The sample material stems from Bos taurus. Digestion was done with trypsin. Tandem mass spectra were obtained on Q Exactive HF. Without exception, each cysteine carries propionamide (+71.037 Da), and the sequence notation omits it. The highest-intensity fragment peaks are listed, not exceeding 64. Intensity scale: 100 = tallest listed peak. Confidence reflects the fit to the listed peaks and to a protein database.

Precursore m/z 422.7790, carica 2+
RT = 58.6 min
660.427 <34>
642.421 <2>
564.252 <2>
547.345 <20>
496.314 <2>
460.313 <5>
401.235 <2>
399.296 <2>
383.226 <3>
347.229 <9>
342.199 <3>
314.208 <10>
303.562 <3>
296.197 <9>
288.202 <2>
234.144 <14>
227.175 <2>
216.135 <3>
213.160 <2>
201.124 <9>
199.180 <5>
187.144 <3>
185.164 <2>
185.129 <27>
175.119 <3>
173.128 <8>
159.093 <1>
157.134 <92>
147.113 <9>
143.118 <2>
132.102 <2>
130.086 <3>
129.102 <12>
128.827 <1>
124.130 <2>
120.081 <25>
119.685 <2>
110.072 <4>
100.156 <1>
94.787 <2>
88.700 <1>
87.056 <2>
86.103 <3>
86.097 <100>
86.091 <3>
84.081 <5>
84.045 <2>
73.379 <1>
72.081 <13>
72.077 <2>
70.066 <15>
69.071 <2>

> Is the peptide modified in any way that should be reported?
No, none.

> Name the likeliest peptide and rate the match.
AIISLLSK [99%]

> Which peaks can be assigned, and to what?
{"84.081": "Imm-K-17", "86.097": "Imm-L/I", "129.102": "y1-18", "130.086": "y1-17", "147.113": "y1", "157.134": "a2", "173.128": "IS-28 internal", "185.129": "b2", "199.180": "II-28 internal", "201.124": "IS internal", "216.135": "y2-18", "227.175": "II internal", "234.144": "y2", "296.197": "IIS-18 internal", "314.208": "IIS internal", "347.229": "y3", "460.313": "y4", "547.345": "y5", "642.421": "y6-18", "660.427": "y6"}